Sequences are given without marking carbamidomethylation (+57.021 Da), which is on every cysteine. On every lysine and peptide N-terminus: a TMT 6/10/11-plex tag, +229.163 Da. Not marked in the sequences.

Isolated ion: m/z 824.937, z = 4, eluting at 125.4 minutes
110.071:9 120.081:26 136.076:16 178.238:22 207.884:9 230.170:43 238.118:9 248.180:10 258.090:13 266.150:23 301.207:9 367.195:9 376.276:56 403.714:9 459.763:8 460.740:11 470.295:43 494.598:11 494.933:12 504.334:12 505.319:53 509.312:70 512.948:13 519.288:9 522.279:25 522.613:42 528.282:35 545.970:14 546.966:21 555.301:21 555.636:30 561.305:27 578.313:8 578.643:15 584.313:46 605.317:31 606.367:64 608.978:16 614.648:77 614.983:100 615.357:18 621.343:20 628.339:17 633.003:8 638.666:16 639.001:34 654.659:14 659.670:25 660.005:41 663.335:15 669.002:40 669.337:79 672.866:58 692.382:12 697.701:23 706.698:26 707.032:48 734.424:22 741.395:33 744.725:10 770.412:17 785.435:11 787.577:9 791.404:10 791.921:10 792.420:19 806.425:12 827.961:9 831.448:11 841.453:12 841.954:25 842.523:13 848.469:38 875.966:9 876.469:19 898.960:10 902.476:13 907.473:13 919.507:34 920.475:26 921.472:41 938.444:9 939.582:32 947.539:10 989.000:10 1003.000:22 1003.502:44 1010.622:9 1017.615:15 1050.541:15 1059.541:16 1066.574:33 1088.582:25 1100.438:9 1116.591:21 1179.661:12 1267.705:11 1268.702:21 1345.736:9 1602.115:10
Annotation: 376.276 y(1) +K; 505.319 y(2) +E; 606.367 y(3) +T; 734.424 y(4) +Q; 848.469 y(5) +N; 919.507 y(6) +A; 1066.574 y(7) +F; 1179.661 y(8) +L; 301.207 b(1) +A; 1017.615 b(5); 509.312 b(5)++; 615.357 b(7)++ +PD; 672.866 b(8)++ +D; 741.395 b(9)++ +H; 494.598 b(9)+++; 791.921 b(10)++ +T; 528.282 b(10)+++; 841.453 b(11)++ +V; 561.305 b(11)+++; 921.472 b(12)++ +C; 614.648 b(12)+++; 1003.000 b(13)++ +Y; 669.002 b(13)+++; 1059.541 b(14)++ +L; 706.698 b(14)+++; 831.448 y(5)-NH3; 902.476 y(6)-NH3; 1050.541 b(14)-H2O++; 110.071 immonium H; 120.081 immonium F; 136.076 immonium Y; 230.170 whole tag; 494.933 b(9)+++ iso1; 614.983 b(12)+++ iso1; 669.337 b(13)+++ iso1; 707.032 b(14)+++ iso1; 792.420 b(10)++ iso1; 1003.502 b(13)++ iso1
Match: AIMKDPDDHTVCYLLFANQTEK (0.99)
PTMs: only the fixed ones
Elemental formula: C138[13C]12H237N32[15N]3O43S2
Theoretical neutral mass: 3295.7190 Da
Matched intensity: 54%
Backbone bonds with an ion: 17 of 21
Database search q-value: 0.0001
From protein: NADH-cytochrome b5 reductase (CYB5R3, A0A1W7GKK0)
Location: 170-191
Species: Felis catus

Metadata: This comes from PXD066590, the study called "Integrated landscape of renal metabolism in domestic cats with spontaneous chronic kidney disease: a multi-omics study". The sample was prepared from Felis catus. Sample details: material: kidney medulla. Digestion was done with trypsin. Analysis was carried out on Orbitrap Fusion Lumos.